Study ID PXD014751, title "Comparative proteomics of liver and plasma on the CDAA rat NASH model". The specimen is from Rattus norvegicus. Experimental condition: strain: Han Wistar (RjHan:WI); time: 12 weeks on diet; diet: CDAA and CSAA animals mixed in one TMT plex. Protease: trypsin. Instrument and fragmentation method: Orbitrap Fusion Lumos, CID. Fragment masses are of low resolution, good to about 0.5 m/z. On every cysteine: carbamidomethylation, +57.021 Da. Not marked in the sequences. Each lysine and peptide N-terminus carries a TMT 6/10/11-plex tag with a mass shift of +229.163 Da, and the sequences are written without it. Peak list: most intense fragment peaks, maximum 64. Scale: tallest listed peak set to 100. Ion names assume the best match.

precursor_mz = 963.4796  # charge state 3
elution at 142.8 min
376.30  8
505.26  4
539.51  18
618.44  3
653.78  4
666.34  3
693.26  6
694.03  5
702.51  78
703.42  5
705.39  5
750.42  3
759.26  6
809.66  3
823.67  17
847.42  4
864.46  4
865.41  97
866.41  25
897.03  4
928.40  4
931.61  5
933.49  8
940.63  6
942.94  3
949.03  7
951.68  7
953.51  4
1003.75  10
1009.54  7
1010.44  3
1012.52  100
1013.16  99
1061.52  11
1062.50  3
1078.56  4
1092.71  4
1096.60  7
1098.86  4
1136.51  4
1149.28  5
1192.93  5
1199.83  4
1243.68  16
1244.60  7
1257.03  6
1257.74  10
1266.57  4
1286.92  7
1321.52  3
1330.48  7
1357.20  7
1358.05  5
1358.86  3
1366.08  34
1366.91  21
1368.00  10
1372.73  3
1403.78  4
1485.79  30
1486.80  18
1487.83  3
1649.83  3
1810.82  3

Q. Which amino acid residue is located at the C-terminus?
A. Lysine, K.

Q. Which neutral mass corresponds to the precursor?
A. In daltons, 2887.417, from (m/z − 1.00728) × 3.

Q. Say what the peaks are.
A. 618.44 is y3 +LEK, 705.39 is y4 +S, 1009.54 is y7 +GSC, 1096.60 is y8 +S, 1243.68 is y9 +F, 1372.73 is y10 +E, 1485.79 is y11 +I, 1810.82 is y14 +PLD, 1098.86 is y18²⁺, 1149.28 is y19²⁺ +T, 1199.83 is y20²⁺ +T, 1286.92 is y22²⁺ +SS, 750.42 is b6, 1403.78 is b12, 702.51 is b12²⁺, 823.67 is b14²⁺ +IE, 940.63 is b16²⁺ +FS, 1092.71 is b19²⁺ +GSC, 1257.03 is b22²⁺ +SLE, 931.61 is b16-H2O²⁺, 865.41 is b7 or y5, 1003.75 is b18-H2O²⁺ or y16-H2O²⁺, 1012.52 is y16²⁺ or b18²⁺, 1010.44 is y7 13C, 1244.60 is y9 13C, 1486.80 is y11 13C

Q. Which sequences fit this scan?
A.
1) SSSTTGDGRPLDIEFSGSCSLEK | 0.99

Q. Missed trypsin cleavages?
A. No missed cleavages.

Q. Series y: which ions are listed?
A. y3, y4, y7, y8, y9, y10, y11, y14, y18, y19, y20 and y22.